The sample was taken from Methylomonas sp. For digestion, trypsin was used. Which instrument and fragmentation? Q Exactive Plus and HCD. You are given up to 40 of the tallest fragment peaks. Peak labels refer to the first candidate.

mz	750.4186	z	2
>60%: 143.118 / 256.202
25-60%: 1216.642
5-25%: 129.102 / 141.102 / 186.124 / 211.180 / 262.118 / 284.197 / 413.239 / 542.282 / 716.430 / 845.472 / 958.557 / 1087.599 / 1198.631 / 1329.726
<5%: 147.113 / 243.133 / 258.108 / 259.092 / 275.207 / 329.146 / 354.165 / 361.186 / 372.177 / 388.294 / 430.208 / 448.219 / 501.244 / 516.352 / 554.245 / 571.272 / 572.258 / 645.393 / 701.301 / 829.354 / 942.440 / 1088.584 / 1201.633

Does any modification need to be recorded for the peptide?
Yes, report carbamidomethylation on the N-terminus.

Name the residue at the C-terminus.
Lysine (K).

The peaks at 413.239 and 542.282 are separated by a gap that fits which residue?
The gap equals 129.043 and corresponds to glutamate (E), which has a residue mass of 129.043.

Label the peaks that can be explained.
mz,ion
147.113,y1 +K
275.207,y2 +K
388.294,y3 +L
516.352,y4 +Q
645.393,y5 +E
716.430,y6 +A
845.472,y7 +E
958.557,y8 +L
1087.599,y9 +E
1216.642,y10 +E
1329.726,y11 +I
284.197,b2 +[Carbamidomethyl]-II
413.239,b3 +E
542.282,b4 +E
129.102,y1-H2O
1198.631,y10-H2O
143.118,a1
256.202,a2
243.133,int IE
258.108,int EQ
259.092,int EE
329.146,int AEQ
354.165,int IEE-H2O
372.177,int IEE

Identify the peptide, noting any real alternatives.
  [Carbamidomethyl]-IIEELEAEQLKK, 85%

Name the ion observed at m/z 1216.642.
The ion observed at m/z 1216.642 is y10. It represents the last 10 residues (EELEAEQLKK), charge 1+.

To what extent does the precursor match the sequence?
Compared with the calculated m/z (750.4194), the error amounts to -1.1 ppm.

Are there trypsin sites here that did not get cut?
Yes; the enzyme missed 1, after K11.